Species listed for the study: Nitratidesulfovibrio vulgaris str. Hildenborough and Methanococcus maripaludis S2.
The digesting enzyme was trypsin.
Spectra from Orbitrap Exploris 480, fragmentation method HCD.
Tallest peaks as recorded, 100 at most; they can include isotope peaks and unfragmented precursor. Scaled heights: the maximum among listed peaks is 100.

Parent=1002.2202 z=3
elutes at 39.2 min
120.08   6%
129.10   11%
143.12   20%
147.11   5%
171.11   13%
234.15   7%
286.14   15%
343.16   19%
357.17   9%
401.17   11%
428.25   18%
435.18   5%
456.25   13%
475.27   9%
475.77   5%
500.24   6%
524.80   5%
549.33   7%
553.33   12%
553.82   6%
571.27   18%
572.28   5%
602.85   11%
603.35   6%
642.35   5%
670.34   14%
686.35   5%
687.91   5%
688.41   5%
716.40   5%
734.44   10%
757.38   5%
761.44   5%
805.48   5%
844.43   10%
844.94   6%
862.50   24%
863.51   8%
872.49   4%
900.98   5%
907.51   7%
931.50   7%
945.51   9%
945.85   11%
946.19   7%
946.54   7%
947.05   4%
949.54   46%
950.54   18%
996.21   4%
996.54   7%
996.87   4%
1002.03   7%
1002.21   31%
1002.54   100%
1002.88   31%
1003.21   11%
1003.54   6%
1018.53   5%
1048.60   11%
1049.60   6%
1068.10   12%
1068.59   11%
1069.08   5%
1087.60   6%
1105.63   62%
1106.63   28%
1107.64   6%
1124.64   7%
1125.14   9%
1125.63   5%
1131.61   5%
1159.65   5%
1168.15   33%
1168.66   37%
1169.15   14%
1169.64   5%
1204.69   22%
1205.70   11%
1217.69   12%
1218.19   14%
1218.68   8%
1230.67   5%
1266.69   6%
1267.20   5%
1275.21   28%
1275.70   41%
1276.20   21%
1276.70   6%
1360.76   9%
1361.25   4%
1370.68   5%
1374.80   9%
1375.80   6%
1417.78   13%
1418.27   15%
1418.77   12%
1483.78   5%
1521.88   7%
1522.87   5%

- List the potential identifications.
  1. AVDGIDVSINEKEIFGLVGVSGAGKTTLSK [near certain]

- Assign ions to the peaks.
  y_1+ at 147.11, y_2+ at 234.15, y_5+ at 549.33, y_7+ at 734.44, y_8+ at 805.48, y_9+ at 862.50, y_10+ at 949.54, y_10++ at 475.27, y_11+ at 1048.60, y_11++ at 524.80, y_12+ at 1105.63, y_13+ at 1204.69, y_13++ at 602.85, y_15+ at 1374.80, y_15++ at 687.91, y_16+ at 1521.88, y_16++ at 761.44, y_21++ at 1068.10, y_22++ at 1124.64, y_23++ at 1168.15, y_24++ at 1217.69, y_25++ at 1275.21, y_28++ at 1417.78, y_28+++ at 945.51, b_2+ at 171.11, b_3+ at 286.14, b_4+ at 343.16, b_5+ at 456.25, b_6+ at 571.27, b_7+ at 670.34, b_8+ at 757.38, b_13+ at 1370.68, b_14+ at 1483.78, b_16++ at 844.43, b_17++ at 900.98, y_1-H2O+ at 129.10, y_12-H2O+ at 1087.60, y_23-NH3++ at 1159.65, y_25-NH3++ at 1266.69, a_2+ at 143.12, a_5+ at 428.25, a_7+ at 642.35, precursor-H2O+++ at 996.21, precursor+++ at 1002.21, internal DGID at 401.17, Imm-F at 120.08, y_10++ isotope at 475.77, b_6+ isotope at 572.28, y_13++ isotope at 603.35, y_15++ isotope at 688.41, b_16++ isotope at 844.94, y_9+ isotope at 863.51, y_28+++ isotope at 945.85, y_28+++ 2nd isotope at 946.19, y_10+ isotope at 950.54, precursor-H2O+++ isotope at 996.54, precursor-H2O+++ 2nd isotope at 996.87, y_11+ isotope at 1049.60, y_12+ isotope at 1106.63, y_12+ 2nd isotope at 1107.64, y_22++ isotope at 1125.14, y_23++ isotope at 1168.66, y_23++ 2nd isotope at 1169.15, y_23++ 3rd isotope at 1169.64, y_13+ isotope at 1205.70, y_24++ isotope at 1218.19, y_25-NH3++ isotope at 1267.20, y_25++ isotope at 1275.70, y_25++ 2nd isotope at 1276.20, y_25++ 3rd isotope at 1276.70, y_15+ isotope at 1375.80, y_28++ isotope at 1418.27, y_28++ 2nd isotope at 1418.77, y_16+ isotope at 1522.87